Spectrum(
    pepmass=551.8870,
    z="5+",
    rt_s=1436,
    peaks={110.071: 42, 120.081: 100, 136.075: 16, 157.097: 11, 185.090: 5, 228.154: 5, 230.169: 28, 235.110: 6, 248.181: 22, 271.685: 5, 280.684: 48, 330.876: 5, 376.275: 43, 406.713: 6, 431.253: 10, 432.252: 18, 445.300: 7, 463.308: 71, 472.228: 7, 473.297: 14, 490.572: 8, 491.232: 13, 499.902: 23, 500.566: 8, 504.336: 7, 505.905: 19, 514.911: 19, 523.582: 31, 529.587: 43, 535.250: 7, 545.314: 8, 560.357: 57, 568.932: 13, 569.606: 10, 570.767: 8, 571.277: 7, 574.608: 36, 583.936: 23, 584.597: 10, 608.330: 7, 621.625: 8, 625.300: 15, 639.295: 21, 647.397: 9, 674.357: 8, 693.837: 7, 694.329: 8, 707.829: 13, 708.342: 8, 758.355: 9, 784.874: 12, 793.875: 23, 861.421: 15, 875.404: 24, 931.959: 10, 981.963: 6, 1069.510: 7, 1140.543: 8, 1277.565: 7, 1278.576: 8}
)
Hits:
1. [TMT6plex]-VSEEHEEAHHTAYLVFSPSK[TMT6plex], probability 99%
Mods: a TMT 6/10/11-plex tag on the N-terminus and a TMT 6/10/11-plex tag on K20
Elemental formula: C118[13C]8H189N29[15N]2O38
Calculated monoisotopic mass: 2754.4019 Da
Precursor mass error: -1.2 ppm
Share of listed intensity explained: 67%
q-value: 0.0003
Order not fixed by the main ion series: V1-E3, H5-E7, V15-F16
Assignments: y1 = 376.275, y2 = 463.308, y3 = 560.357, y3(2+) = 280.684, y4 = 647.397, b3 = 545.314, b4 = 674.357, b7 = 1069.510, b7(2+) = 535.250, b8 = 1140.543, b8(2+) = 570.767, b9(2+) = 639.295, b10(2+) = 707.829, b10(3+) = 472.228, b11(2+) = 758.355, b11(3+) = 505.905, b12(2+) = 793.875, b12(3+) = 529.587, b13(2+) = 875.404, b13(3+) = 583.936, b14(2+) = 931.959, b14(3+) = 621.625, y2-H2O = 445.300, b12-H2O(2+) = 784.874, internal-SP-CO = 157.097, internal-SP = 185.090, internal-AY = 235.110, imm. H = 110.071, imm. F = 120.081, imm. Y = 136.075, intact tag = 230.169

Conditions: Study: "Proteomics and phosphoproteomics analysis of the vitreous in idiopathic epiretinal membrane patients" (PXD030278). The sample is from Homo sapiens. Proteolytic enzyme: trypsin. The fragmentation method was HCD, and the measurements were made on Orbitrap Exploris 480.